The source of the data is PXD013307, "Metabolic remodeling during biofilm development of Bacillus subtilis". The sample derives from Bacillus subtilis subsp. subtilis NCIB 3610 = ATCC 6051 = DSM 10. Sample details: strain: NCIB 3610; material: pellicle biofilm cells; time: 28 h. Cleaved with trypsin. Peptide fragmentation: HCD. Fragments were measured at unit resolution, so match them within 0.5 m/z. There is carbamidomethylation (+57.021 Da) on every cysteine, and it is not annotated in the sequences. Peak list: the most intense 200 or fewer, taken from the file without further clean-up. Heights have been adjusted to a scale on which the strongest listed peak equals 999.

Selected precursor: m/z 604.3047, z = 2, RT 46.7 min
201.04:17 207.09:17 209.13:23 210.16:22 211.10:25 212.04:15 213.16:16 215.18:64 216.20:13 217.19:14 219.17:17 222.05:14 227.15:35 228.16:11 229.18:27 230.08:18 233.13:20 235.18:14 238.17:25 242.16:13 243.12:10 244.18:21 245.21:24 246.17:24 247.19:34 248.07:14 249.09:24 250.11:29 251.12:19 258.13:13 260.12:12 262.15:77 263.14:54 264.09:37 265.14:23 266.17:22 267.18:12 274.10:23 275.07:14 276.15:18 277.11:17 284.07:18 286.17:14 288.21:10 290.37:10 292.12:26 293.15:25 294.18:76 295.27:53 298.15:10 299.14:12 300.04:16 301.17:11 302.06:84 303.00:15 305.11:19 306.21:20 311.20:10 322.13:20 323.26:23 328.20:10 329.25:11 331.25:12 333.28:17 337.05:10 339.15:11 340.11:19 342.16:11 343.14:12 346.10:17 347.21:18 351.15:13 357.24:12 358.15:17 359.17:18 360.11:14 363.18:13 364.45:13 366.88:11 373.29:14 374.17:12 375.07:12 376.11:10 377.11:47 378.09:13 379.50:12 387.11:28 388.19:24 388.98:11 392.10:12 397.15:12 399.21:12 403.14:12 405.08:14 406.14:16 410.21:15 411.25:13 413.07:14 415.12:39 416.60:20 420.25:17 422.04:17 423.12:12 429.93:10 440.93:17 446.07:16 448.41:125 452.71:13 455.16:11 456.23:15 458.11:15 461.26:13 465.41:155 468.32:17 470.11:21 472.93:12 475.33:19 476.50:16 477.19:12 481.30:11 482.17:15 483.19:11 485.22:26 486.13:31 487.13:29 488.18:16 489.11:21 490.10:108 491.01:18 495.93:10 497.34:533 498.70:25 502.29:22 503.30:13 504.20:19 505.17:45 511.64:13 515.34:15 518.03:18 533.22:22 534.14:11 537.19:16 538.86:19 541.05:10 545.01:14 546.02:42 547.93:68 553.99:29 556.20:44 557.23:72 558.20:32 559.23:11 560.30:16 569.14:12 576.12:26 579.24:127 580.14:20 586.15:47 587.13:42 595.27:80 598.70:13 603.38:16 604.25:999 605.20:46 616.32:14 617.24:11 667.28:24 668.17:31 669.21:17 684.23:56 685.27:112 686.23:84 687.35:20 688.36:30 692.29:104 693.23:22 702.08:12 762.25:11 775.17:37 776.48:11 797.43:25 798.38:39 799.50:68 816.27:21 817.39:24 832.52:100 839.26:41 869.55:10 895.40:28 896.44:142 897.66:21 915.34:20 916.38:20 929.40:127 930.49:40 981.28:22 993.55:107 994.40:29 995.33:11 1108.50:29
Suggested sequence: ITPGM(+15.99)LMAAMR, probability 0.90 / ITPGMLM(+15.99)AAMR, probability 0.05
The fragments leave the site open.
Precursor error: +2.1 ppm | Explained intensity: 23% | Bond coverage: 8 of 10 | Source protein: Dihydroxy-acid dehydratase (ilvD, P51785) | Position in protein: 125-135 | Protein's organism: Bacillus subtilis | Observed mass: 1206.595 Da | Order taken from the database: G4-M5, M10-R11
Fragment matches, taking the likeliest candidate:
ion	m/z
b2	215.18
b3-18	294.18
y2	306.21
y3	377.11
y3 13C	378.09
y4	448.41
y9^2	497.34
y10^2	547.93
y5	579.24
y5 13C	580.14
prec-18^2	595.27
y6	692.29
y6 13C	693.23
y8	896.44
y9	993.55
y9 13C	994.40